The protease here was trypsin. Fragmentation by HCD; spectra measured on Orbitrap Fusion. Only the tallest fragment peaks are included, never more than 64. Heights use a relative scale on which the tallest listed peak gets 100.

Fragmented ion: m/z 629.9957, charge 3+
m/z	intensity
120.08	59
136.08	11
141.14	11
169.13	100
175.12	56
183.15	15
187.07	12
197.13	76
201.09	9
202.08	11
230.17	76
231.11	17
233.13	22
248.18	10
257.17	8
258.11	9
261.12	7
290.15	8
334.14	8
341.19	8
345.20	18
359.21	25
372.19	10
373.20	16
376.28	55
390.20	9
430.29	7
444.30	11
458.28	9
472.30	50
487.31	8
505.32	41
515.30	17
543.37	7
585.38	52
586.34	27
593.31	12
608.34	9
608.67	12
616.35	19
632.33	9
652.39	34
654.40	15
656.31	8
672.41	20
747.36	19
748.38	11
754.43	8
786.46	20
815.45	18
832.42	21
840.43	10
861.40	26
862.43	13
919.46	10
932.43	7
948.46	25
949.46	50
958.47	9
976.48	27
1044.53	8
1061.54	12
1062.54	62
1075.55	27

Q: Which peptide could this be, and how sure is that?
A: {"(+229.16)-DLGTTDSGPYFEK(+229.16)": 0.99}

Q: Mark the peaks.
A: Imm-F (120.08), Imm-Y (136.08), cleaved tag (230.17), b1 (345.20), y1 (376.28), a2 (430.29), b2 (458.28), a3 (487.31), y2 (505.32), b3 (515.30), b4 (616.35), y3 (652.39), y4 (815.45), b6 (832.42), b7 (919.46), b8-H2O (958.47), b8 (976.48)

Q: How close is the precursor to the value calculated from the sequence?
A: Error in ppm: -0.8 (calculated m/z 629.9962).